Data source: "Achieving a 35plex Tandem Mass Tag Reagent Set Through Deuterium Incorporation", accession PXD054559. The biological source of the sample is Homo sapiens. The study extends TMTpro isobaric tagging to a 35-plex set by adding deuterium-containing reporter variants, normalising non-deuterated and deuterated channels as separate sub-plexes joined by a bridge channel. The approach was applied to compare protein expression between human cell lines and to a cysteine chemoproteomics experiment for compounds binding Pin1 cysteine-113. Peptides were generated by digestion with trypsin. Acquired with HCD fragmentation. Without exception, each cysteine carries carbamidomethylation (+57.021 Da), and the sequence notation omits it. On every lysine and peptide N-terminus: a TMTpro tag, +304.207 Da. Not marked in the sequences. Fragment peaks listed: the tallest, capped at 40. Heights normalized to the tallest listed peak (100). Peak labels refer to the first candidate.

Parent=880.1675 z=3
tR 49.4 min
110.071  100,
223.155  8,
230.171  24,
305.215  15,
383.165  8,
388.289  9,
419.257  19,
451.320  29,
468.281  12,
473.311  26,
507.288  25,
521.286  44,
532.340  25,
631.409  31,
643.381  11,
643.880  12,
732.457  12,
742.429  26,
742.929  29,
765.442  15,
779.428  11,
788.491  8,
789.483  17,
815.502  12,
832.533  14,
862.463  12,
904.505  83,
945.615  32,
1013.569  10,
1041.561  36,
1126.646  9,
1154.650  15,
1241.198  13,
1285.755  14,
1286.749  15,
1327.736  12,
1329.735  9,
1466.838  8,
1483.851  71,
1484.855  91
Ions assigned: y(1) +K 451.32, y(4) +PQR 832.53, y(5) +L 945.62, y(5)²⁺ 473.31, y(8) +PQD 1285.76, y(8)²⁺ 643.38, y(10) +PT 1483.85, y(10)²⁺ 742.43, b(1) +N 419.26, b(2) +L 532.34, b(3) +V 631.41, b(4) +T 732.46, b(5) +G 789.48, b(6) +D 904.51, b(7) +H 1041.56, b(7)²⁺ 521.29, b(8) +I 1154.65, y(4)-NH3 815.50, y(10)-NH3 1466.84, a(7) 1013.57, a(8) 1126.65, H immonium 110.07, cleaved tag 305.22, y(8)²⁺ isotope 643.88, y(10)²⁺ isotope 742.93, y(8) isotope 1286.75, y(10) isotope 1484.86
Peptide: NLVTGDHIPTPQDLPQRK as its M+1 isotope
Probability correct: 0.90
Mods: only the fixed ones
Elemental formula: C104[13C]14H195N29[15N]4O34
Calculated monoisotopic mass: 2636.4895 Da
Intensity explained: 83%
Protein: Alpha-endosulfine (ENSA, O43768)
Protein positions: 90-107
Species: Homo sapiens
Neutral mass: 2637.481 Da (M+1 peak)